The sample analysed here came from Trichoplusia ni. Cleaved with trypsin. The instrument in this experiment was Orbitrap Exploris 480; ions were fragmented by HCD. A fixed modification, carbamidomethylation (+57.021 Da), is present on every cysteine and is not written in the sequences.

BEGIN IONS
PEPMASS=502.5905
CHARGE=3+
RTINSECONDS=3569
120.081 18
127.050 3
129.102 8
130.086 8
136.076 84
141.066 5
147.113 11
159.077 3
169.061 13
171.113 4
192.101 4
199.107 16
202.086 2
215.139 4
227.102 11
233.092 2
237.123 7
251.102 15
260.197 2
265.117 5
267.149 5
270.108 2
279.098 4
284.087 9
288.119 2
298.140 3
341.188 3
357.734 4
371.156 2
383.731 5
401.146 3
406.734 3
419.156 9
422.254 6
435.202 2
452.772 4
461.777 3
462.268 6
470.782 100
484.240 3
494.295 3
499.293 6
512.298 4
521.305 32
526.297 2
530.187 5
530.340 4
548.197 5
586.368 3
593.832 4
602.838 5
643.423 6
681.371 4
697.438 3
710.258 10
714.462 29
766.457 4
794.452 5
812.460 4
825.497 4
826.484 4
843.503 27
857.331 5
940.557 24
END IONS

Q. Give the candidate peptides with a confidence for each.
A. EGDYTPEALRNLK
Posterior probability: 99%
Alternatives: none found

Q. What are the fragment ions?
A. 147.113: y1 +K, 260.197: y2 +L, 530.340: y4 +RN, 643.423: y5 +L, 714.462: y6 +A, 357.734: y6^2+, 843.503: y7 +E, 422.254: y7^2+, 940.557: y8 +P, 470.782: y8^2+, 521.305: y9^2+ +T, 602.838: y10^2+ +Y, 129.102: y1-H2O, 130.086: y1-NH3, 697.438: y6-NH3, 825.497: y7-H2O, 826.484: y7-NH3, 461.777: y8-H2O^2+, 462.268: y8-NH3^2+, 512.298: y9-H2O^2+, 593.832: y10-H2O^2+, 169.061: b2-H2O, 284.087: b3-H2O, 548.197: b5-H2O, 159.077: a2, 171.113: internal TP-CO, 199.107: internal TP, 227.102: internal PE, 237.123: internal YT-CO, 251.102: internal DY-CO, 265.117: internal YT, 279.098: internal DY, 298.140: internal PEA, 681.371: internal PEALRN, 136.076: immonium Y